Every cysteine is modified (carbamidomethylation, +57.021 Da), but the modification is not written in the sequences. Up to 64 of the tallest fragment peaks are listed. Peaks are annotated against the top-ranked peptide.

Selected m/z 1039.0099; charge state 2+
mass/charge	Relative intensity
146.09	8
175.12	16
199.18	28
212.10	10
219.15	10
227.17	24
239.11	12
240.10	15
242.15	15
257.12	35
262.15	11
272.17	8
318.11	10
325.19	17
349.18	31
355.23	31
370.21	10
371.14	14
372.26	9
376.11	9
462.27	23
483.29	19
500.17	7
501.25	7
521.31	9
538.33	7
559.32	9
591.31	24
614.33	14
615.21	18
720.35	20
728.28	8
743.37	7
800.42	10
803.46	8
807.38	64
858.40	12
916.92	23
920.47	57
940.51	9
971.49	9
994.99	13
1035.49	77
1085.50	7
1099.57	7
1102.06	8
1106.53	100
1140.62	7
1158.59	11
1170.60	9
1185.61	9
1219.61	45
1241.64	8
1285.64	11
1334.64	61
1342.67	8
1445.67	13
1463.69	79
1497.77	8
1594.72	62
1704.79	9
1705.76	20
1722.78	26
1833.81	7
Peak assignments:
y1 +R: 175.12
y2 +S: 262.15
y3 +S: 349.18
y4 +L: 462.27
y5 +E: 591.31
y6 +E: 720.35
y7 +S: 807.38
y8 +L: 920.47
y9 +D: 1035.49
y10 +A: 1106.53
y11 +L: 1219.61
y12 +D: 1334.64
y13 +E: 1463.69
y14 +M: 1594.72
y15 +Q: 1722.78
b2 +LL: 227.17
b3 +Q: 355.23
b4 +Q: 483.29
b5 +M: 614.33
b6 +E: 743.37
b7 +D: 858.40
b8 +L: 971.49
y13-H2O: 1445.67
y15-NH3: 1705.76
y16-NH3: 1833.81
y16-H2O^2: 916.92
a2: 199.18
internal LQ: 242.15
internal QQ: 257.12
internal LQQ: 370.21
internal LQQM: 501.25
Leading candidate: LLQQMEDLADLSEELSSR
P(correct): 0.99
Modified residues: none
Calculated monoisotopic mass: 2076.0045 Da
Error: +0.4 ppm
Bonds covered: 16 of 17
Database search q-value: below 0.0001
Measured neutral mass: 2076.005 Da
Residues whose order the peaks leave open: none

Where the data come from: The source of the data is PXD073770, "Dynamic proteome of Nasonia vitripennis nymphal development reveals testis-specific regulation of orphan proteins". Organism of origin: Nasonia vitripennis. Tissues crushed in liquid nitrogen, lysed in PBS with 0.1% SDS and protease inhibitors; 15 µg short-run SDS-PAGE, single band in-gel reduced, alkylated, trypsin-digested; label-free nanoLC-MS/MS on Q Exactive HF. Digested with trypsin. Data were collected on Q Exactive HF.